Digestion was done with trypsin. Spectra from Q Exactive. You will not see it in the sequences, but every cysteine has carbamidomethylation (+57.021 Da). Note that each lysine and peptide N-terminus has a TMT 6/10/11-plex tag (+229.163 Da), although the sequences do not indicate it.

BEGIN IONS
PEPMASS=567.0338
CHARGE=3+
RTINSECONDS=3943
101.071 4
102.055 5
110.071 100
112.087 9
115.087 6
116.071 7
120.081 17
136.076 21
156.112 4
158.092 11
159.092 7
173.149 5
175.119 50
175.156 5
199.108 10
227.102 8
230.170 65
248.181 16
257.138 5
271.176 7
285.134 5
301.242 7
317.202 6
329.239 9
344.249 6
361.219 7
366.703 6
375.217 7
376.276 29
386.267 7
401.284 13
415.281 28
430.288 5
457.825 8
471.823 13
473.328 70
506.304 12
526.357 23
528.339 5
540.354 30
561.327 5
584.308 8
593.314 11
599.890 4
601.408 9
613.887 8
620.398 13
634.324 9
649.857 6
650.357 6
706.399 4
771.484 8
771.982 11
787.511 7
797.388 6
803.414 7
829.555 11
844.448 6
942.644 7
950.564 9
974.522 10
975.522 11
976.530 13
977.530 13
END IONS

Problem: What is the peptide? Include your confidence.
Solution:
  KLELHFPK (0.95)

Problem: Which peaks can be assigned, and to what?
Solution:
376.276,y1
473.328,y2
620.398,y3
829.555,b3
415.281,b3++
942.644,b4
471.823,b4++
540.354,b5++
613.887,b6++
102.055,imm E
110.071,imm H
120.081,imm F
230.170,tag ion

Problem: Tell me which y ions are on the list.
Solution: y1, y2 and y3.